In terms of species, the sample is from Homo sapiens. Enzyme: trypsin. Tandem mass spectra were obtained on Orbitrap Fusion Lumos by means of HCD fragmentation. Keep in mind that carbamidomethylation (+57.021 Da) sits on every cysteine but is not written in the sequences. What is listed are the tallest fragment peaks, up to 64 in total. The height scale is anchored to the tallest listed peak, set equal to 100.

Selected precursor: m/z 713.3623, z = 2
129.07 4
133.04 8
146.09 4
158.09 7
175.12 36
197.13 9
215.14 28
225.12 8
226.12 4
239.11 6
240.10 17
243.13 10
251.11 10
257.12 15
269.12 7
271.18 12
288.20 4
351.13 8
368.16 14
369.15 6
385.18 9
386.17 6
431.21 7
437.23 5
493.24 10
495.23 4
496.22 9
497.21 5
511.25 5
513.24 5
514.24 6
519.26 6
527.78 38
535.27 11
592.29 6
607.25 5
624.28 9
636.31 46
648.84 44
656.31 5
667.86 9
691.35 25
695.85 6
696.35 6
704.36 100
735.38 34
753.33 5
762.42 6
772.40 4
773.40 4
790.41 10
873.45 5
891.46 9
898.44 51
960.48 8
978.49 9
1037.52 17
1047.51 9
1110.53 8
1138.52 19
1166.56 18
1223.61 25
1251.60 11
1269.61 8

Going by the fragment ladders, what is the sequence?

The neutral mass calculated from the precursor m/z 713.3623 and charge 2+ is 1424.710 Da.

The y-ion series, read from the C-terminus, with a start of 19.018 (water plus a proton):
y1 175.12: +156.10 = R
y2 288.20: +113.08 = L/I
y4 535.27: +247.07 = tentatively C(+57.02) + S, order unknown
y5 636.31: +101.04 = T
y6 735.38: +99.07 = V
y7 898.44: +163.06 = Y
MH+ - last y ion: 527.28 = residues left unassigned

b ions, from the N-terminus, starting at a proton (1.007):
b2 243.13: +242.12 = tentatively E + L/I, or K + N, order unknown
b(n) 790.41: +547.28 = residues left unassigned
b(n) 891.46: +101.05 = T
b(n) 978.49: +87.03 = S
b(n) 1138.52: +160.03 = C(+57.02)
b(n) 1251.60: +113.08 = L/I
The whole peptide (MH+ - H2O) lies 156.11 above the last b ion, matching R

The complement of y 898.44 lies 285.15 from b 243.13: tentatively E + R, or V + W, order unknown

These steps get as far as <242.12><285.15>YVTSCLR, leaving the gaps open. Read L as L or I.

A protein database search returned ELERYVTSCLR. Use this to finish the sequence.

EL weighs 242.127, for the gap of 242.12.
ER weighs 285.144, for the gap of 285.15.
Peptide mass: 1424.708 Da (calculated).

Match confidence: firm, 99%
Peak identities: 704.36 precursor-H2O++, 898.44 y7, 636.31 y5, 648.84 y10++, 527.78 y8++, 175.12 y1, 735.38 y6, 215.14 a2, 1223.61 a10, 1138.52 b9, 1166.56 y9-NH3, 1037.52 y8-NH3, 271.18 y2-NH3, 1251.60 b10, 535.27 y4, 790.41 b6, 243.13 b2, 978.49 b8, 891.46 b7, 960.48 b8-H2O, 133.04 C(cam) immonium, 1110.53 a9, 225.12 b2-H2O, 158.09 y1-NH3, 431.21 y3-NH3, 592.29 y9++, 519.26 y8-NH3++, 762.42 a6, 873.45 b7-H2O, 511.25 b4-NH3, 437.23 b7-H2O++, 288.20 y2, 772.40 b6-H2O